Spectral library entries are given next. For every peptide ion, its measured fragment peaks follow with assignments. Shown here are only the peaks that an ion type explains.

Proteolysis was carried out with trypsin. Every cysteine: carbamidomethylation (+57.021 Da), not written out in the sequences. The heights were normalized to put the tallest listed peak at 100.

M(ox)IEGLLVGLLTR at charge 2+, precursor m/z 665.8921
#1 (175.119,16) y1
#2 (197.128,10) b2-CH4SO
#3 (199.180,4) internal LL-CO
#4 (215.139,5) internal LT
#5 (227.175,4) internal LL
#6 (233.131,97) a2
#7 (261.126,30) b2
#8 (276.166,6) y2
#9 (300.155,5) internal IEG
#10 (326.170,12) b3-CH4SO
#11 (383.191,6) b4-CH4SO
#12 (389.250,8) y3
#13 (390.168,25) b3
#14 (447.190,12) b4
#15 (502.337,5) y4
#16 (532.279,8) a5
#17 (559.355,49) y5
#18 (560.275,8) b5
#19 (633.893,4) p-CH4SO 2+
#20 (658.423,48) y6
#21 (771.507,54) y7
#22 (884.589,13) y8
#23 (941.612,75) y9
#24 (1052.644,10) y10-H2O
#25 (1070.655,100) y10
#26 (1183.739,7) y11
Match confidence: secure

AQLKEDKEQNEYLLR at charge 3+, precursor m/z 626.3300
#1 (136.076,44) Imm-Y
#2 (175.119,63) y1
#3 (183.076,41) b2-NH3
#4 (200.103,100) b2
#5 (288.203,27) y2
#6 (313.185,12) b3
#7 (401.286,20) y3
#8 (564.350,50) y4
#9 (596.819,12) y9 2+
#10 (654.331,18) y10 2+
#11 (693.392,32) y5
#12 (709.845,15) y11-H2O 2+
#13 (718.852,36) y11 2+
#14 (782.901,68) y12 2+
#15 (807.436,42) y6
#16 (830.932,12) y13-NH3 2+
#17 (839.442,50) y13 2+
#18 (917.479,7) y7-H2O
#19 (935.493,25) y7
#20 (1064.538,24) y8
Match confidence: secure

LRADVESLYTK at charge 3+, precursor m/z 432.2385
#1 (102.055,20) Imm-E
#2 (129.102,17) y1-H2O
#3 (130.086,12) y1-NH3
#4 (136.076,26) Imm-Y
#5 (147.113,23) y1
#6 (173.128,15) internal SL-CO
#7 (201.123,8) internal SL
#8 (228.632,7) b4 2+
#9 (230.150,7) y2-H2O
#10 (237.123,4) internal YT-CO
#11 (248.160,29) y2
#12 (253.166,7) b2-NH3
#13 (265.118,6) internal YT
#14 (269.161,3) b5-H2O 2+
#15 (270.192,4) b2
#16 (343.172,4) internal RAD
#17 (393.213,4) y3-H2O
#18 (411.223,30) y3
#19 (438.245,3) b4-H2O
#20 (456.255,100) b4
#21 (524.307,16) y4
#22 (527.330,4) a5
#23 (555.324,39) b5
#24 (593.328,3) y5-H2O
#25 (611.339,25) y5
#26 (656.371,6) a6
#27 (684.366,14) b6
#28 (722.371,7) y6-H2O
#29 (740.381,5) y6
#30 (743.401,3) a7
#31 (753.385,6) b7-H2O
#32 (771.396,6) b7
Match confidence: secure

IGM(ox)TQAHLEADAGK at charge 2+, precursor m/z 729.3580
#1 (129.102,44) y1-H2O
#2 (130.086,18) y1-NH3
#3 (147.112,37) y1
#4 (171.113,6) b2
#5 (186.124,7) y2-H2O
#6 (204.134,40) y2
#7 (205.063,7) internal GM(ox)
#8 (275.171,70) y3
#9 (318.149,8) b3
#10 (390.198,20) y4
#11 (461.235,28) y5
#12 (570.786,24) y11 2+
#13 (590.278,26) y6
#14 (612.304,7) y12-CH4SO 2+
#15 (640.814,26) y13-CH4SO 2+
#16 (644.301,10) y12 2+
#17 (672.811,41) y13 2+
#18 (697.355,100) p-CH4SO 2+
#19 (703.361,25) y7
#20 (720.355,8) p-H2O 2+
#21 (720.846,7) p-NH3 2+
#22 (755.351,7) b7
#23 (840.420,60) y8
#24 (868.431,7) b8
#25 (911.460,57) y9
#26 (997.474,7) b9
#27 (1021.506,6) y10-H2O
#28 (1022.486,8) y10-NH3
#29 (1039.510,10) y10
#30 (1119.541,19) b11-CH4SO
#31 (1140.562,26) y11
#32 (1183.532,22) b11
#33 (1247.598,9) b13-CH4SO
Match confidence: secure